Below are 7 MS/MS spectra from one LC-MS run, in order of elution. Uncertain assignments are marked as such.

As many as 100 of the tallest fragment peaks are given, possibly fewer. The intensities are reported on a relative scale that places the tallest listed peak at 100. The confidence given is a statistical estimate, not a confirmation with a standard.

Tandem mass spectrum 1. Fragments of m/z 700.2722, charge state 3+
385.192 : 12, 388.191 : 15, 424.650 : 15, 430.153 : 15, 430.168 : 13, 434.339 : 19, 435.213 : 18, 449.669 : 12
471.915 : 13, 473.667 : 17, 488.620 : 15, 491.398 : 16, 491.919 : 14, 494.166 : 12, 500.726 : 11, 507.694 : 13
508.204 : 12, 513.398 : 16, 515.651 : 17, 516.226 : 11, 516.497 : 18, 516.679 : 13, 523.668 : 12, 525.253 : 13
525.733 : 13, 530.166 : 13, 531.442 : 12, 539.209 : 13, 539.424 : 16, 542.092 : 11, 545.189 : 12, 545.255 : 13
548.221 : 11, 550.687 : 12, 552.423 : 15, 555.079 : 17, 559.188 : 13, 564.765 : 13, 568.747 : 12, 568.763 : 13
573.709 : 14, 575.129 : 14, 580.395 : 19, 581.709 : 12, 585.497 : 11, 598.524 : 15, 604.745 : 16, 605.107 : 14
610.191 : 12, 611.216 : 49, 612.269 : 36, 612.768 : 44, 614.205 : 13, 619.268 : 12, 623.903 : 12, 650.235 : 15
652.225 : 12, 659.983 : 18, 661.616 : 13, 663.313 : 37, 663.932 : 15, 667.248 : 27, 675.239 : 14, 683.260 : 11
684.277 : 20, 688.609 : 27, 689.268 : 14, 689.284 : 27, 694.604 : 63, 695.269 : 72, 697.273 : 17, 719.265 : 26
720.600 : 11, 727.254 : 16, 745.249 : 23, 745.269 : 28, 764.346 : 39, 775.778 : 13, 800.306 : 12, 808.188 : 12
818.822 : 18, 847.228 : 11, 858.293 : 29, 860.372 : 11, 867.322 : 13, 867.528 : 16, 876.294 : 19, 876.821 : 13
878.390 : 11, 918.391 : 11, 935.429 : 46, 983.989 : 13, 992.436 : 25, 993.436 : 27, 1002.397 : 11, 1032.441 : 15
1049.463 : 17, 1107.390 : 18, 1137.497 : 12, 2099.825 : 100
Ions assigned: 435.21 y_4, 663.31 y_6 +NN, 764.35 y_7 +T, 878.39 y_8 +N, 935.43 y_9 +G, 992.44 y_10 +G, 1049.46 y_11 +G, 568.75 y_12(2+) +S, 612.27 y_13(2+) +S, 745.25 b_7, 876.29 b_8 +M, 1107.39 b_11 +SSG, 611.22 b_13(2+) +GG, 775.78 b_16(2+) +NTN, 860.37 y_8-18, 918.39 y_9-17, 1032.44 y_11-17, 516.23 y_11-18(2+), 727.25 b_7-18, 858.29 b_8-18, 516.68 b_10-18(2+), 545.19 b_11-18(2+), 573.71 b_12-18(2+), 867.32 b_18-18(2+), 694.60 p-17(3+), 430.17 internal NNSN, 612.77 y_13(2+) M+1, 993.44 y_10 M+1
Call: KM[+15.9949]SGGS[+79.9663]TMSSGGGNTNNSNSK
Confidence in the match: 0.45
Other contenders: KMSGGS[+79.9663]TM[+15.9949]SSGGGNTNNSNSK (0.25); KMS[+79.9663]GGSTM[+15.9949]SSGGGNTNNSNSK (0.15)
Same sequence; the site is what is uncertain.
Protein: LIM domain-binding protein 1 (LDB1, Q86U70); Precursor neutral mass: 2097.795 Da

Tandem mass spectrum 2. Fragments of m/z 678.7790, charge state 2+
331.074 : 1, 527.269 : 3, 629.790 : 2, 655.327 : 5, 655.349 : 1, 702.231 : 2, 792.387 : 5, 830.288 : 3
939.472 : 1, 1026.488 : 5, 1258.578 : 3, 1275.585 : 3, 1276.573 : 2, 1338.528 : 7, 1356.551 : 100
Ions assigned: 527.27 y_4, 655.33 y_5 +Q, 792.39 y_6 +H, 1026.49 y_8 +SF, 702.23 b_5, 830.29 b_6 +Q, 629.79 p-98(2+), 1356.55 p
Call: SY[+79.9663]SFHQSQHR
Confidence in the match: 0.90
Other contenders: S[+79.9663]YSFHQSQHR (0.05)
Same sequence; the site is what is uncertain.
Molecular formula: C55H78N19O20P; Precursor mass error: +1.9 ppm; Cleavages seen: 4 of 9; Protein: Periphilin-1 (PPHLN1, Q8NEY8); Precursor neutral mass: 1355.543 Da

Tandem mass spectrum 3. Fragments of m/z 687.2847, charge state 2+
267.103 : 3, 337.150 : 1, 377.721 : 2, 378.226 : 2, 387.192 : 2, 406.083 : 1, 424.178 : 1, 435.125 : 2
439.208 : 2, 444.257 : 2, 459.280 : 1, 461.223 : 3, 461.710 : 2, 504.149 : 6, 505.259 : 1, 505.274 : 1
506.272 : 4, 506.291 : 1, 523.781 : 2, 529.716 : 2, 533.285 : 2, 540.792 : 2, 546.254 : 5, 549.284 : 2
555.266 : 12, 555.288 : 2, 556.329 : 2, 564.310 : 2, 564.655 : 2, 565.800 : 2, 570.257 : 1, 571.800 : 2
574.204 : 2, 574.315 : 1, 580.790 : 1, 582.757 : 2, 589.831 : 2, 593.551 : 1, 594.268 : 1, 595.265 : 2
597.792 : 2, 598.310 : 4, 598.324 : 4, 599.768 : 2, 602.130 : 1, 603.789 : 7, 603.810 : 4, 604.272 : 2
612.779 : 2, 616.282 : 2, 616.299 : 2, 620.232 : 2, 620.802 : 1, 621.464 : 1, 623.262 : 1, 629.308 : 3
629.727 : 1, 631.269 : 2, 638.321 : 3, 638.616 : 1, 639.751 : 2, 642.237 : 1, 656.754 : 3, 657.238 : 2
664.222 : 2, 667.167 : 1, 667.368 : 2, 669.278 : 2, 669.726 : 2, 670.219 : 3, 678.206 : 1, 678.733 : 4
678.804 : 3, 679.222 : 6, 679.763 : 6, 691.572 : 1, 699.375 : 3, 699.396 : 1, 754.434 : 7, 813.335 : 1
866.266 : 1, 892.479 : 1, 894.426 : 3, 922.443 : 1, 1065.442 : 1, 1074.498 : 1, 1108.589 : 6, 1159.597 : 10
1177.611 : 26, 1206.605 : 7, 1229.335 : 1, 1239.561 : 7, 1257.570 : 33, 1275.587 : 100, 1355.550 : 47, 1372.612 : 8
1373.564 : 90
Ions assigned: 459.28 y_3 +QRR, 556.33 y_4 +P, 754.43 y_6 +PT, 377.72 y_6(2+), 461.22 y_7(2+) +S[+79.9663], 555.27 y_9(2+) +TS, 603.79 y_10(2+) +P, 506.27 y_9-98(2+), 546.25 y_9-18(2+), 1108.59 y_10-98, 595.27 y_10-17(2+), 435.13 b_4-18, 602.13 b_5-18, 1373.56 p
Call: S[+79.9663]PTSS[+79.9663]PTPQRR
Confidence in the match: 0.80
Precursor neutral mass: 1372.555 Da

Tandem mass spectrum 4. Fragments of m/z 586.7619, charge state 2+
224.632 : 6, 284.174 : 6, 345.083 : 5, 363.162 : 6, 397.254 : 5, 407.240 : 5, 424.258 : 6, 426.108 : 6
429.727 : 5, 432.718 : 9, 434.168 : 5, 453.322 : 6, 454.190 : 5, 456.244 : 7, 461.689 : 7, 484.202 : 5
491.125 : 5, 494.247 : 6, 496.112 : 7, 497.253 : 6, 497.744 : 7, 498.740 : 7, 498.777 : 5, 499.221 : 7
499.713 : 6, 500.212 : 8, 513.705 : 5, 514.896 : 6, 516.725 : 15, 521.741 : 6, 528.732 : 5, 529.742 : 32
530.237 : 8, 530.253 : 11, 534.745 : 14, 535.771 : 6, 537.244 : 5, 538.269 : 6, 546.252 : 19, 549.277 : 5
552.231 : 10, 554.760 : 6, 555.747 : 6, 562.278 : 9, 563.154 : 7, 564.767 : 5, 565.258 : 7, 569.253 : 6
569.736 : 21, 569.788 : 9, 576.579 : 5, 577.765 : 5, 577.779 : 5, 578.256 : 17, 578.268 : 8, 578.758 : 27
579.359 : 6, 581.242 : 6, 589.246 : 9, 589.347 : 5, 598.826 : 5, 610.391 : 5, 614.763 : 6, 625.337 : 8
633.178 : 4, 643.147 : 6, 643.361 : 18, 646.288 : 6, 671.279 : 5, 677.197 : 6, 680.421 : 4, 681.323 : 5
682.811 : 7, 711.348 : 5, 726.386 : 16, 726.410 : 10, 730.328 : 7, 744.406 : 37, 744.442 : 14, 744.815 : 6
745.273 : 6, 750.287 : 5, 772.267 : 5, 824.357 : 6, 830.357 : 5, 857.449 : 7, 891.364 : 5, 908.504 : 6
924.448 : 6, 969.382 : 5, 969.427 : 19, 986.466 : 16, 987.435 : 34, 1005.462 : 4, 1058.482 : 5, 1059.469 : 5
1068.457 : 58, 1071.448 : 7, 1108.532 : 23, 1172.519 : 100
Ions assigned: 284.17 y_2 +HK, 397.25 y_3 +L, 643.36 y_5 +M[+15.9949]V, 744.41 y_6 +T, 987.44 y_7 +Y[+79.9663], 1058.48 y_8 +A, 529.74 y_8(2+), 677.20 b_5, 513.71 b_8(2+) +VLH, 579.36 y_5-64, 726.39 y_6-18, 969.43 y_7-18, 497.74 y_8-64(2+), 554.76 p-64(2+), 577.77 p-18(2+), 578.26 p-17(2+), 1172.52 p, 497.25 internal M[+15.9949]VLH, 563.15 internal AY[+79.9663]TM[+15.9949]
Call: NAY[+79.9663]TM[+15.9949]VLHK
Confidence in the match: 0.99
Molecular formula: C48H78N13O17PS; Precursor mass error: -0.4 ppm; Cleavages seen: 8 of 8; Protein: Cullin-3 (CUL3, Q13618); Precursor neutral mass: 1171.509 Da

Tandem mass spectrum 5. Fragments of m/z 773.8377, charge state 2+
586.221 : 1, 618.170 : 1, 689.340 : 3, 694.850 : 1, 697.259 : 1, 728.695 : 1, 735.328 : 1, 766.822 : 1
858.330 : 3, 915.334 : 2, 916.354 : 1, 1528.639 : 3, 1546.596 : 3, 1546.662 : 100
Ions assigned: 689.34 y_6, 858.33 b_6, 915.33 b_7 +G, 1546.66 p
Call: KDY[+79.9663]EEIGPSIC[+57.0215]R
Confidence in the match: 0.60
Precursor neutral mass: 1545.661 Da

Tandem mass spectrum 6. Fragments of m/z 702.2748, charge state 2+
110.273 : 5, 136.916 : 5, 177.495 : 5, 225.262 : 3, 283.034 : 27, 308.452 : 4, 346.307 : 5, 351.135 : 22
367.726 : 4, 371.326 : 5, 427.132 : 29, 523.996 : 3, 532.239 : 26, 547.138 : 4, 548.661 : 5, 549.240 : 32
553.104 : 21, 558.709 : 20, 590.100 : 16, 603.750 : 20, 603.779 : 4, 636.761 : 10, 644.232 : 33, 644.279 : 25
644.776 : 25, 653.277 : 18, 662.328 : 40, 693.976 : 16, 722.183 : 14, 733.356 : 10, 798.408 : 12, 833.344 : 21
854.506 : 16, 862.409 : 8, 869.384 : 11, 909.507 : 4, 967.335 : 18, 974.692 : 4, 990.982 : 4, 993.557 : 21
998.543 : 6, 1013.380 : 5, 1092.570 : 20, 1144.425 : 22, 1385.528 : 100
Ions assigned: 549.24 y_4, 662.33 y_5 +L, 733.36 y_6 +A, 862.41 y_7 +E, 644.23 b_6-98, 653.28 p-98(2+)
Call: QDS[+79.9663]MEALQMDR
Confidence in the match: 0.90
Molecular formula: C51H87N16O24PS2; Precursor mass error: +6.6 ppm; Cleavages seen: 4 of 10; Protein: TRAF3-interacting protein 1 (TRAF3IP1, Q8TDR0); Precursor neutral mass: 1402.535 Da

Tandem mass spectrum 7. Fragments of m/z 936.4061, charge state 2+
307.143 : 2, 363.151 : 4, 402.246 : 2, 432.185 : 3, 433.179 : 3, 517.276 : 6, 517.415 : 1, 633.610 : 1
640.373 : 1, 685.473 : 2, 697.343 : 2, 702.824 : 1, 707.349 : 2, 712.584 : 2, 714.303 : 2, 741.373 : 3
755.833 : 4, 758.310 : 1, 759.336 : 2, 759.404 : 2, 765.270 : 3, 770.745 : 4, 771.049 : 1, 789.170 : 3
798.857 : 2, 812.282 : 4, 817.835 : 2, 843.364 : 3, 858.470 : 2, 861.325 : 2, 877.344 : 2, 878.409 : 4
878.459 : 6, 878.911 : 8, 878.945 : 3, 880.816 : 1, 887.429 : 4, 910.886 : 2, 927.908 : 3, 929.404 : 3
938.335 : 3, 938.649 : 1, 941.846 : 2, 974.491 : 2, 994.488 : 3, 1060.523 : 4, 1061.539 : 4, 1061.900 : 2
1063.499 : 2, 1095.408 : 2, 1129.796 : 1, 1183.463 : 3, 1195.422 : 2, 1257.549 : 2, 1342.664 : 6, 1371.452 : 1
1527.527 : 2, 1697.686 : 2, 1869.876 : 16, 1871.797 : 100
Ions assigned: 402.25 y_4, 517.28 y_5 +D, 759.40 y_7 +EI, 858.47 y_8 +V, 1060.52 y_10 +SD, 1342.66 y_13 +PAN, 798.86 y_15(2+) +SS[+79.9663], 363.15 b_4, 812.28 b_8, 1697.69 b_17, 714.30 b_8-98, 1095.41 b_11-18, 1257.55 b_13-98, 887.43 p-98(2+), 927.91 p-17(2+), 1871.80 p
Call: TSSSS[+79.9663]PANSDVEIDGIGR
Confidence in the match: 0.95
Molecular formula: C71H119N22O35P; Precursor mass error: +1.6 ppm; Cleavages seen: 9 of 17; Protein: Zinc finger C3H1 domain-containing protein (ZFC3H1, O60293); Precursor neutral mass: 1870.798 Da

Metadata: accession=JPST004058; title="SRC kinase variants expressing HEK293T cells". Sampled organism(s): Homo sapiens. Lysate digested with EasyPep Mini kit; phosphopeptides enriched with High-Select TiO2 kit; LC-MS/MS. Experimental condition: strain: HEK293T; material: cell lysate; extract: TiO2 phosphopeptide enrichment. Proteins were subjected to digestion with trypsin.